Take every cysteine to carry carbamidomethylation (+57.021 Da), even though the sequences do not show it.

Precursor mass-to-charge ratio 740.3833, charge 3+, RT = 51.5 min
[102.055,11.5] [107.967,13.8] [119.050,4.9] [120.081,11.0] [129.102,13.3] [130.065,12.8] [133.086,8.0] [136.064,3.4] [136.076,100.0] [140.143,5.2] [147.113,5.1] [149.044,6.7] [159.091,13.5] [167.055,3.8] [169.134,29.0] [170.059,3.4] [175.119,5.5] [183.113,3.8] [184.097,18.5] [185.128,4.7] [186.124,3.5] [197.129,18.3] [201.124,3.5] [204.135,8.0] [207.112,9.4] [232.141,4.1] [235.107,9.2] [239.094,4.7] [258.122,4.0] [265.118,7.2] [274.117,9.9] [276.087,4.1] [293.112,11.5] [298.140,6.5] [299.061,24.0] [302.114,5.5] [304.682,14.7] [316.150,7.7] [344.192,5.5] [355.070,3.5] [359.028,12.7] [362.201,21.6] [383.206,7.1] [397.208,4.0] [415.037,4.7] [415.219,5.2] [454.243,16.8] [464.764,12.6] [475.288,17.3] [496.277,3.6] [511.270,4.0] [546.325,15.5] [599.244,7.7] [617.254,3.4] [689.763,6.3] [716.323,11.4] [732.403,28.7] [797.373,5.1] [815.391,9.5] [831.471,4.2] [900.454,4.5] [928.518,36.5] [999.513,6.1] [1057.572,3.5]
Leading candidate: DWSK(succ)VVLAYEPVWAIGTGK (almost certain, 99%)
Modified residues: succinylation on K4
Molecular formula: C105H155N23O30
Intensity explained: 72%
From protein: Triosephosphate isomerase (Tpi1, P17751)
Location: 157-175
Observed mass: 2218.128 Da
Ion assignments: 102.055 (imm(E)), 129.102 (y1-H2O), 136.076 (imm(Y)), 147.113 (y1), 159.091 (imm(W)), 169.134 (internal PV-CO), 185.128 (internal LA), 186.124 (y2-H2O), 197.129 (internal PV), 204.135 (y2), 207.112 (internal AY-CO), 235.107 (internal AY), 258.122 (internal WA), 265.118 (internal YE-CO), 274.117 (a2), 293.112 (internal YE), 298.140 (internal SK(succ)-H2O), 302.114 (b2), 316.150 (internal SK(succ)), 344.192 (y4-H2O), 362.201 (y4), 383.206 (internal PVW), 397.208 (internal SK(succ)V-H2O), 415.219 (internal SK(succ)V), 454.243 (internal PVWA), 464.764 (y9++), 475.288 (y5), 546.325 (y6), 599.244 (b4-H2O), 617.254 (b4), 716.323 (b5), 732.403 (y7), 797.373 (b6-H2O), 815.391 (b6), 831.471 (y8), 928.518 (y9), 999.513 (b8), 1057.572 (y10)

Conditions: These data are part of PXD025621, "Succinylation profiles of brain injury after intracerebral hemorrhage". The sample material stems from Mus musculus. The digest was prepared with trypsin. These are HCD spectra acquired on Q Exactive HF.